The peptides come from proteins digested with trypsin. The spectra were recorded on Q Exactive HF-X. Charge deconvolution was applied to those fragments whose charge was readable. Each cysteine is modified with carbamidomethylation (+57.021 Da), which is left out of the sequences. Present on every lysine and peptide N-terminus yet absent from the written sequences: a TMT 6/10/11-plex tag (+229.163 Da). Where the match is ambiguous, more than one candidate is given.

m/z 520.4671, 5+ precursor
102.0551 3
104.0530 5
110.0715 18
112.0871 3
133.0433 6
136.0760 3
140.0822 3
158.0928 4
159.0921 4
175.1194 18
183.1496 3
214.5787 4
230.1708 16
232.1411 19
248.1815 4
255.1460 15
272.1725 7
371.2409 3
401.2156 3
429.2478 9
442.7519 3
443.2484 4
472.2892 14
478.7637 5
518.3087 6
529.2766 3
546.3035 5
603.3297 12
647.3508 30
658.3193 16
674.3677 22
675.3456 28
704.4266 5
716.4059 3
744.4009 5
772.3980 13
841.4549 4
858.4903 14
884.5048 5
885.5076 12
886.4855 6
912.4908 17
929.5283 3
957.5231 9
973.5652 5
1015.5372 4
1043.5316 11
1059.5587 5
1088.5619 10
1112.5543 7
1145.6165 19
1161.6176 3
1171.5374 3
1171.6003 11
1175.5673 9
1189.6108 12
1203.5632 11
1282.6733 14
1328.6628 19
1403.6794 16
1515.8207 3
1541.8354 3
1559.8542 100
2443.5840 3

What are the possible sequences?
RDGWPAMCIHGDKSQPER (0.95)

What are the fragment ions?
{"102.0551": "E immonium", "104.0530": "M immonium", "110.0715": "H immonium", "112.0871": "R-NH3 immonium", "133.0433": "C(cam) immonium", "158.0928": "y1-NH3", "159.0921": "W immonium", "175.1194": "y1", "230.1708": "whole tag", "401.2156": "y3", "529.2766": "y4", "716.4059": "a4", "744.4009": "b4", "841.4549": "b5", "912.4908": "b6", "973.5652": "y6", "1015.5372": "a7", "1043.5316": "b7", "1145.6165": "y8", "1175.5673": "a8", "1203.5632": "b8", "1282.6733": "y9"}

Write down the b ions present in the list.
b4, b5, b6, b7 and b8.

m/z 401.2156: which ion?
The peak at m/z 401.2156 is y3: the last 3 residues (PER), charge 1+.